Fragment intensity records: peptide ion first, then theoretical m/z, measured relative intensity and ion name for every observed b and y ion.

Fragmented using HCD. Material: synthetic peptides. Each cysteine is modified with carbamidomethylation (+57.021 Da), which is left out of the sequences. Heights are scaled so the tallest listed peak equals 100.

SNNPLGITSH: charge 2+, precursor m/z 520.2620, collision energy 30
156.077 17 y1
202.082 76 b2
243.109 10 y2
316.125 19 b3
344.156 30 y3
362.703 29 y7++
413.178 4 b4
419.725 16 y8++
457.241 8 y4
514.262 50 y5
526.262 1 b5
583.283 2 b6
627.346 21 y6
696.367 1 b7
724.399 100 y7
838.442 20 y8

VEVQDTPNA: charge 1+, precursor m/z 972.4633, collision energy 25
204.098 2 y2
229.118 14 b2
301.151 68 y3
328.187 10 b3
402.198 26 y4
456.245 16 b4
517.225 5 y5
571.272 16 b5
645.284 13 y6
672.320 100 b6
744.352 14 y7
769.373 3 b7
883.416 5 b8

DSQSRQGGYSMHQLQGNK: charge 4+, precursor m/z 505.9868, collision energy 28
147.113 6 y1
203.066 17 b2
287.633 1 b5++
318.177 6 y3
412.722 13 y7++
446.236 4 y4
478.243 4 y8++
521.759 15 y9++
535.263 11 y14+++
559.320 6 y5
564.274 100 y15+++
574.258 2 b5
603.290 8 y10++
606.960 86 y16+++
631.801 11 y11++
635.971 15 y17+++
660.312 17 y12++
687.378 10 y6
724.341 3 y13++
824.437 8 y7

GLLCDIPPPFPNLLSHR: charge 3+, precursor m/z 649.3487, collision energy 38
171.113 20 b2
175.119 19 y1
284.197 10 b3
312.178 3 y2
399.210 16 y3
418.741 22 y7++
492.275 6 y8++
512.294 15 y4
540.801 11 y9++
559.254 4 b5
589.327 100 y10++
625.378 10 y5
637.854 21 y11++
672.339 10 b6
739.421 13 y6
769.391 5 b7
836.474 73 y7
866.444 2 b8
983.542 12 y8
1080.595 43 y9
1177.648 24 y10
1274.700 12 y11

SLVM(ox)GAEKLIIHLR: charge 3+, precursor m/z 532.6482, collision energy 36
175.119 49 y1
201.123 77 b2
213.135 11 y3++
269.677 3 y4++
288.203 18 y2
300.192 16 b3
326.219 3 y5++
382.761 2 y6++
425.262 69 y3
446.808 9 y7++
447.227 3 b4
511.329 2 y8++
538.346 100 y4
546.848 3 y9++
575.286 2 b6
575.359 47 y10++
648.876 74 y11++
651.430 92 y5
698.411 37 y12++
704.328 3 b7
764.514 78 y6
892.609 30 y7
945.507 11 b9
1021.652 20 y8
1092.689 5 y9
1149.710 24 y10

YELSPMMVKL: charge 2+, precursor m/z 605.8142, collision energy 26
132.102 2 y1
260.197 23 y2
293.113 90 b2
359.265 6 y3
359.703 7 y6++
403.219 2 y7++
406.197 13 b3
490.306 4 y4
493.229 9 b4
621.346 2 y5
718.399 51 y6
721.323 1 b6
805.431 50 y7
852.363 3 b7
918.515 100 y8
951.431 9 b8
1047.558 14 y9